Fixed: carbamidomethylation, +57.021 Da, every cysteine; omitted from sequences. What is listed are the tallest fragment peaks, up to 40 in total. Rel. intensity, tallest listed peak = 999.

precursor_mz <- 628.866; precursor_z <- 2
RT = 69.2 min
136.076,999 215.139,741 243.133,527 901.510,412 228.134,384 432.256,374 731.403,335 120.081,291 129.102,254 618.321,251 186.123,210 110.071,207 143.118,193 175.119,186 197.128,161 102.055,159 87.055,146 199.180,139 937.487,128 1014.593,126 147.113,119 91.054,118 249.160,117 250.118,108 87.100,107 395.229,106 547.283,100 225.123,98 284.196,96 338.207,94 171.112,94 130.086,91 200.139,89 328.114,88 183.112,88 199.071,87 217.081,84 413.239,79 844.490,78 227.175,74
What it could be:
1) ELIGLLADSGIR (secure)
Modifications: none
Theoretical neutral mass: 1255.7136 Da
Share of listed intensity explained: 52%
Backbone bonds with an ion: 8 of 11
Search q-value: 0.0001
Protein match: Lipopolysaccharide heptosyltransferase 1 (waaC, P24173)
Species: Escherichia coli
Neutral mass: 1255.717 Da
Stretches of unproven order: E1-L2, S9-I11
Peak labels:
| m/z | ion |
|---|---|
| 175.119 | y(1) |
| 432.256 | y(4) |
| 547.283 | y(5) |
| 618.321 | y(6) |
| 731.403 | y(7) |
| 844.490 | y(8) |
| 901.510 | y(9) |
| 1014.593 | y(10) |
| 243.133 | b(2) |
| 413.239 | b(4) |
| 225.123 | b(2)-18 |
| 338.207 | b(3)-18 |
| 395.229 | b(4)-18 |
| 102.055 | a(1) |
| 215.139 | a(2) |
| 143.118 | int IG-28 |
| 171.112 | int IG |
| 199.180 | int LI-28 |
| 227.175 | int LI |
| 284.196 | int LIG |

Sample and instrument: Organism: Escherichia coli. For digestion, trypsin was used. Spectra were recorded on Q Exactive using HCD fragmentation.